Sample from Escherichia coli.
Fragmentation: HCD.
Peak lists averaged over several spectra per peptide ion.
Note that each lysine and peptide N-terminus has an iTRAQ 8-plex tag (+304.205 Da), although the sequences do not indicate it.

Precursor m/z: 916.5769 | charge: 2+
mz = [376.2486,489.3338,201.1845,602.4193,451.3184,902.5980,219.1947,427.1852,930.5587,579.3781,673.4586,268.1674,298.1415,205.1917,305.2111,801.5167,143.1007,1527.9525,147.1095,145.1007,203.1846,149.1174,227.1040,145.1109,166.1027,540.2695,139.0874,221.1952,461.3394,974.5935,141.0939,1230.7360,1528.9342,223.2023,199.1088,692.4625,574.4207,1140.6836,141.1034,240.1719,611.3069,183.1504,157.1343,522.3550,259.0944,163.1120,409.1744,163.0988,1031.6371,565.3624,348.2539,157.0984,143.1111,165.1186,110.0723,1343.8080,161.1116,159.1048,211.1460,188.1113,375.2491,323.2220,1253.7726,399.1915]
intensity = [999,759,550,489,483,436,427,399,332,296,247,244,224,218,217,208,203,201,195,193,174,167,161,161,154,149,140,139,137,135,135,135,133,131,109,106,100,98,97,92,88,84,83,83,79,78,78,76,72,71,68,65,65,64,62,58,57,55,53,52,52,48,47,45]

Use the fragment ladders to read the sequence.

Precursor m/z 916.5769 at 2+ works out to 1831.139 Da neutral mass.

y series, read from the C-terminus, beginning at water plus a proton (19.018):
y1 451.3184: +432.3006 = K(+304.21)
y2 522.3550: +71.0366 = A
y3 579.3781: +57.0231 = G
y4 692.4625: +113.0844 = L/I
y6 902.5980: +210.1355 = a gap, perhaps L/I + P
y7 1031.6371: +129.0391 = E
y9 1230.7360: +199.0989 = a gap, perhaps A + Q
y10 1343.8080: +113.0720 = L/I
Subtracting the last y ion from MH+: 488.34 = a gap, perhaps A + L/I, after taking off the terminal +304.21

We read the b series from the N-terminus, starting from a proton (1.007):
b1 376.2486: +375.2413 = A with the terminal +304.21
b2 489.3338: +113.0852 = L/I
b3 602.4193: +113.0855 = L/I
b4 673.4586: +71.0393 = A
b5 801.5167: +128.0581 = Q
b6 930.5587: +129.0420 = E
b8 1140.6836: +210.1249 = a gap, perhaps L/I + P
b9 1253.7726: +113.0890 = L/I
Gap between the last b ion and the whole peptide (MH+, less water): 560.36 = a gap, perhaps K(+304.21) + Q

That gives ALLAQE[210.1249]LGAK; these steps do not settle the rest. L stands for leucine or isoleucine, which have the same mass.

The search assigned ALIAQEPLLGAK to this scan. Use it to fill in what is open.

PL accounts for the 210.1249 gap (calc. 210.137).
The whole peptide comes to 1831.139 Da, against 1831.139 measured.

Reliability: 0.99
Ion assignments: {"183.1504": "internal-PL-28", "199.1088": "internal-EP-28", "211.1460": "internal-PL", "227.1040": "internal-EP", "305.2111": "cleaved tag", "348.2539": "a1", "376.2486": "b1", "451.3184": "y1", "461.3394": "a2", "489.3338": "b2", "522.3550": "y2", "574.4207": "a3", "579.3781": "y3", "602.4193": "b3", "673.4586": "b4", "692.4625": "y4", "801.5167": "b5", "902.5980": "y6", "930.5587": "b6", "1031.6371": "y7", "1140.6836": "b8", "1230.7360": "y9", "1253.7726": "b9", "1343.8080": "y10"}